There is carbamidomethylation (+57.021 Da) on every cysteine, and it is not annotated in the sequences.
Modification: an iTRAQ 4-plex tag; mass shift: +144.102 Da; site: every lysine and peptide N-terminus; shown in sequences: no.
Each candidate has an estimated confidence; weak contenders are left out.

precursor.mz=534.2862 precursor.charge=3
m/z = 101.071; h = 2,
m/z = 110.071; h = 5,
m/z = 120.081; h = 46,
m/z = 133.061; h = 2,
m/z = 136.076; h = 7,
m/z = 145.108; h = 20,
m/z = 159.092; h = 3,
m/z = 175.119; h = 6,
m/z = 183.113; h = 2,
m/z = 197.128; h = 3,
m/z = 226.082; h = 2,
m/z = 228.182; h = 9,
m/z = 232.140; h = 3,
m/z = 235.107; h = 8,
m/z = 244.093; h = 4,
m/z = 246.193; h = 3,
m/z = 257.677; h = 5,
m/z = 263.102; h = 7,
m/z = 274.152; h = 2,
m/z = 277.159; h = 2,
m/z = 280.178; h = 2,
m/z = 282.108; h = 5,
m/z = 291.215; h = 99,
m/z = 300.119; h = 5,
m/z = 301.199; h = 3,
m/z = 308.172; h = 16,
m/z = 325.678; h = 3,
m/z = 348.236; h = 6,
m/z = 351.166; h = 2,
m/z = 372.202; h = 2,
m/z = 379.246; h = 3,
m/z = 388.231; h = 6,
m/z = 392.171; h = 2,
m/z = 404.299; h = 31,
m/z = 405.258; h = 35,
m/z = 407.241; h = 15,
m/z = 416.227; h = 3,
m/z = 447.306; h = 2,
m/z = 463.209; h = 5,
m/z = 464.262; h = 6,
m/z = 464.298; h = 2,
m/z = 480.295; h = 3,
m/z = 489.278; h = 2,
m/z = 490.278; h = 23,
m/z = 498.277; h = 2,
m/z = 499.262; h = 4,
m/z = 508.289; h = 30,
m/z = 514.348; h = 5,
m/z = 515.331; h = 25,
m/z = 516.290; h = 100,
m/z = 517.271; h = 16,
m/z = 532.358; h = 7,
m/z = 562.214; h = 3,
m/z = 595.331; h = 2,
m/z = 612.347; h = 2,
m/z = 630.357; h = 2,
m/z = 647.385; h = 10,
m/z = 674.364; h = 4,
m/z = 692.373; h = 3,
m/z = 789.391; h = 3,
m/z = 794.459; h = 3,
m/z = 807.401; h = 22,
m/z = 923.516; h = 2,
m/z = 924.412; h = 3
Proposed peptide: YVTPSDFDQLK
Confidence: firm
Formula: C68[13C]6H113N15[15N]2O22
Calculated mass: 1599.8388 Da
Explained intensity: 62%
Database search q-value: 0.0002
From protein: EF-hand domain-containing protein 1 (Efhc1, Q9D9T8)
Position in protein: 223-233
Organism: Mus musculus
Labelled peaks: 101.071 [Q immonium]; 120.081 [F immonium]; 136.076 [Y immonium]; 145.108 [cleaved tag]; 235.107 [int. DF-CO]; 244.093 [int. DQ]; 263.102 [int. DF]; 280.178 [a1]; 282.108 [int. PSD-H2O]; 291.215 [y1]; 300.119 [int. PSD]; 308.172 [b1]; 379.246 [a2]; 404.299 [y2]; 407.241 [b2]; 480.295 [a3]; 490.278 [b3-H2O]; 508.289 [b3]; 514.348 [y3-H2O]; 515.331 [y3-NH3]; 532.358 [y3]; 562.214 [int. PSDFD]; 630.357 [y4-NH3]; 647.385 [y4]; 674.364 [b5-H2O]; 692.373 [b5]; 789.391 [b6-H2O]; 794.459 [y5]; 807.401 [b6]

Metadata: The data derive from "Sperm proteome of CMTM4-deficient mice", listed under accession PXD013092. The material is from Mus musculus. Conditions of this sample: material: sperm; itraq mix: Cmtm4 knockout and wild type. Proteins were digested with trypsin. The spectra were recorded on Q Exactive.